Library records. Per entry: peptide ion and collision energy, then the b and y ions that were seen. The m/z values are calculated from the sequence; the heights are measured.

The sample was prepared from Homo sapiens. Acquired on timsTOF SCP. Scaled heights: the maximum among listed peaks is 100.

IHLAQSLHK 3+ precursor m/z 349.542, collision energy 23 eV
	mz 251.150 intensity 25 (b(2))
	mz 284.172 intensity 100 (y(2))
	mz 364.234 intensity 81 (b(3))
	mz 397.256 intensity 65 (y(3))
	mz 435.271 intensity 82 (b(4))
	mz 467.267 intensity 77 (y(8)++)
	mz 484.288 intensity 67 (y(4))
	mz 563.330 intensity 57 (b(5))
	mz 612.346 intensity 56 (y(5))
	mz 650.362 intensity 69 (b(6))
	mz 683.383 intensity 63 (y(6))
	mz 796.468 intensity 67 (y(7))

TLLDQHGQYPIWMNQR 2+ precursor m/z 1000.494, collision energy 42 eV
	mz 417.220 intensity 48 (y(3))
	mz 548.261 intensity 36 (y(4))
	mz 708.367 intensity 56 (b(6))
	mz 734.340 intensity 75 (y(5))
	mz 893.448 intensity 45 (b(8))
	mz 944.477 intensity 69 (y(7))
	mz 1056.511 intensity 43 (b(9))
	mz 1107.540 intensity 100 (y(8))
	mz 1266.648 intensity 40 (b(11))

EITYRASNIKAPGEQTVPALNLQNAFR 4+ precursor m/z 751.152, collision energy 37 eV
	mz 243.134 intensity 46 (b(2))
	mz 318.167 intensity 67 (y(5)++)
	mz 344.182 intensity 34 (b(3))
	mz 393.224 intensity 41 (y(3))
	mz 507.267 intensity 84 (y(4))
	mz 572.317 intensity 49 (y(10)++)
	mz 621.851 intensity 100 (y(11)++)
	mz 624.341 intensity 90 (b(11)++)
	mz 635.326 intensity 52 (y(5))
	mz 663.346 intensity 54 (b(5))
	mz 701.378 intensity 63 (b(13)++)
	mz 748.410 intensity 27 (y(6))
	mz 765.899 intensity 66 (b(14)++)
	mz 821.415 intensity 39 (b(7))
	mz 862.453 intensity 42 (y(7))
	mz 929.987 intensity 33 (b(17)++)
	mz 935.458 intensity 49 (b(8))
	mz 975.537 intensity 7 (y(8))
	mz 1014.031 intensity 50 (b(19)++)
	mz 1046.574 intensity 49 (y(9))
	mz 1048.542 intensity 49 (b(9))
	mz 1070.573 intensity 47 (b(20)++)
	mz 1143.627 intensity 20 (y(10))
	mz 1176.637 intensity 41 (b(10))
	mz 1247.674 intensity 29 (b(11))

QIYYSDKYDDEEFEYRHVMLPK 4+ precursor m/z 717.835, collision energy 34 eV
	mz 244.166 intensity 45 (y(2))
	mz 357.250 intensity 62 (y(3))
	mz 405.213 intensity 30 (b(3))
	mz 522.295 intensity 88 (y(8)++)
	mz 568.277 intensity 76 (b(4))
	mz 586.816 intensity 92 (y(9)++)
	mz 646.278 intensity 8 (b(10)++)
	mz 660.350 intensity 87 (y(10)++)
	mz 770.336 intensity 51 (b(6))
	mz 789.393 intensity 86 (y(12)++)
	mz 846.906 intensity 100 (y(13)++)
	mz 904.420 intensity 88 (y(14)++)
	mz 985.951 intensity 70 (y(15)++)
	mz 1141.487 intensity 54 (b(17)++)
	mz 1151.028 intensity 47 (y(18)++)

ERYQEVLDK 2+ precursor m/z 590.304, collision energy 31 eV
	mz 262.140 intensity 96 (y(2))
	mz 474.292 intensity 61 (y(4))
	mz 706.315 intensity 100 (b(5))
	mz 805.384 intensity 50 (b(6))
	mz 918.468 intensity 40 (b(7))
	mz 1033.495 intensity 77 (b(8))

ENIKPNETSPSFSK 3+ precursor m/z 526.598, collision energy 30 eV
	mz 244.093 intensity 31 (b(2))
	mz 283.153 intensity 36 (y(5)++)
	mz 357.177 intensity 16 (b(3))
	mz 381.213 intensity 29 (y(3))
	mz 468.245 intensity 34 (y(4))
	mz 485.272 intensity 13 (b(4))
	mz 498.735 intensity 29 (y(9)++)
	mz 507.249 intensity 19 (b(9)++)
	mz 547.262 intensity 28 (y(10)++)
	mz 565.298 intensity 100 (y(5))
	mz 582.325 intensity 24 (b(5))
	mz 611.309 intensity 35 (y(11)++)
	mz 652.330 intensity 82 (y(6))
	mz 667.851 intensity 20 (y(12)++)
	mz 672.825 intensity 24 (b(12)++)
	mz 696.367 intensity 15 (b(6))
	mz 716.341 intensity 8 (b(13)++)
	mz 724.873 intensity 40 (y(13)++)
	mz 753.378 intensity 48 (y(7))
	mz 825.410 intensity 15 (b(7))
	mz 882.420 intensity 14 (y(8))
	mz 1013.490 intensity 9 (b(9))
	mz 1093.516 intensity 35 (y(10))

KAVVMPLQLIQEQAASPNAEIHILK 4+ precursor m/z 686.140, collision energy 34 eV
	mz 398.276 intensity 72 (b(4))
	mz 517.803 intensity 100 (y(9)++)
	mz 529.317 intensity 39 (b(5))
	mz 739.453 intensity 51 (b(7))
	mz 867.512 intensity 58 (b(8))